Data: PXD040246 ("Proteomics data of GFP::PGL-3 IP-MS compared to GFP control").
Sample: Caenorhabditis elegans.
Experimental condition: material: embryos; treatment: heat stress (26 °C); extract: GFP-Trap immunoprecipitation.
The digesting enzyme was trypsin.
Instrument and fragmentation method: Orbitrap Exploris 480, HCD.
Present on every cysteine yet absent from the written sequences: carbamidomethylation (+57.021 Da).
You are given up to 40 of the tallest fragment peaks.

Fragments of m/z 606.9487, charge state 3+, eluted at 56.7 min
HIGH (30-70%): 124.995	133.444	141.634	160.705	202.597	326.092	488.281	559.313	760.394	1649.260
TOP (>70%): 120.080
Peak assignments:
488.281  y4
559.313  y5
760.394  y7
120.080  Imm-F
Proposed peptide: NCYFPMFVSNAALER
Certainty: low